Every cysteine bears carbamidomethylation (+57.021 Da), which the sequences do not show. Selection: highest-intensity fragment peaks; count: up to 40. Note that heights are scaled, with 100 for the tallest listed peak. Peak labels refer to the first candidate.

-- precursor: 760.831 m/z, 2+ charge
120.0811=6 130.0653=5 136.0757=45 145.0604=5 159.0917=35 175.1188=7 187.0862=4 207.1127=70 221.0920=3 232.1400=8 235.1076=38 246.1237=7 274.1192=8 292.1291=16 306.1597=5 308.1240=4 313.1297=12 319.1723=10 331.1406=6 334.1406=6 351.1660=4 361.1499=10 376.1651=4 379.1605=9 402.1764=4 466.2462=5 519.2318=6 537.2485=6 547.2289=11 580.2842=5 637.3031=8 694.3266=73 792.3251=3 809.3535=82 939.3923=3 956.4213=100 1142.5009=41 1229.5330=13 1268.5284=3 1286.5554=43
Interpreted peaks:
mz,ion
120.08,imm F
136.08,imm Y
145.06,internal GS
159.09,imm W
175.12,y1
207.11,a2
221.09,internal YG
232.14,y2
235.11,b2
274.12,b3-H2O
292.13,b3
308.12,internal YGS
313.13,internal GSW-H2O
319.17,y3
331.14,internal GSW
351.17,a4
361.15,b4-H2O
379.16,b4
547.23,b5-H2O
580.28,y5
637.30,y6
694.33,y7
792.33,y8-NH3
809.35,y8
939.39,y9-NH3
956.42,y9
1142.50,y10
1229.53,y11
1286.56,y12
Candidates:
1) AYGSWFDGGNFSGR	firm
PTMs: none
Formula: C69H89N19O21
Taxon: Nitrososphaera viennensis
Order not shown by the fragments: A1-Y2, N10-F11

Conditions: Sample from Nitrososphaera viennensis EN76. Sample conditions: strain: EN76; material: cells; treatment: copper limitation (TETA chelator); time: 13 days; extract: TRIzol protein extract. The enzyme used for digestion was trypsin. The measurements were made on Q Exactive Plus. Note that fragments of known charge are reported as if singly charged.